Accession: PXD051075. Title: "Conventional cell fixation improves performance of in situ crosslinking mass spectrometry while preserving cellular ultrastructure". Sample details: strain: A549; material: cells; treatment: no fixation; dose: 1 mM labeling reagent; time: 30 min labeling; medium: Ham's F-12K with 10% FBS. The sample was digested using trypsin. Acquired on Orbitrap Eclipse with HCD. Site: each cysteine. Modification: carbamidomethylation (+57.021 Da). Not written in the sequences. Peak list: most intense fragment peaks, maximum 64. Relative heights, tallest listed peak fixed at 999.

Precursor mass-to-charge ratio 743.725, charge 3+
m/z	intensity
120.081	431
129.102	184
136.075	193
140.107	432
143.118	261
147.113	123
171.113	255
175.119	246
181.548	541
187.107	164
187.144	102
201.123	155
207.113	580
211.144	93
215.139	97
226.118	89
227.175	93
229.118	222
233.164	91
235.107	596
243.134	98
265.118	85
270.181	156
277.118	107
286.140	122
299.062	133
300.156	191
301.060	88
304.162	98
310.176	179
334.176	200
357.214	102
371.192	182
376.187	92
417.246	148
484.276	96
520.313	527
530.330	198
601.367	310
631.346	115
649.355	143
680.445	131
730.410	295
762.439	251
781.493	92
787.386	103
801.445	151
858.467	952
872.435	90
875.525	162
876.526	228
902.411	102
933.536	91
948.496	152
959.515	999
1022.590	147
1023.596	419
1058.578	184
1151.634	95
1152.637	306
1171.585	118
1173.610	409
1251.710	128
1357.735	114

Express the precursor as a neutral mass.
It is 2228.153 Da, since (m/z − 1.00728) × 3 gives that value.

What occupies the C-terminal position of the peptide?
R, arginine.

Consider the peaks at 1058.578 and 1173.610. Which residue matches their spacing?
The peaks are 115.032 apart, matching aspartate (D) with residue mass 115.027.

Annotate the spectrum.
y1 +R = 175.119, y2 +E = 304.162, y3 +L = 417.246, y4 +L = 530.330, y5 +A = 601.367, y6 +E = 730.410, y7 +A = 801.445, y8 +G = 858.467, y9 +T = 959.515, y10 +V = 1058.578, y11 +D = 1173.610, y12 +K[+56.0262] = 1357.735, b2 +GL = 171.113, b3 +V = 270.181, b4 +S = 357.214, b9 = 872.435, b11 +K[+56.0262]D = 1171.585, a2 = 143.118, int(AK[+56.0262]D) = 371.192, int(LAK[+56.0262]D) = 484.276

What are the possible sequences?
GLVSSDELAK[+56.0262]DVTGAEALLER [fairly confident]

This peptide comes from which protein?
Spectrin alpha chain, non-erythrocytic 1 (SPTAN1, Q13813, Homo sapiens), residues 1360 to 1380.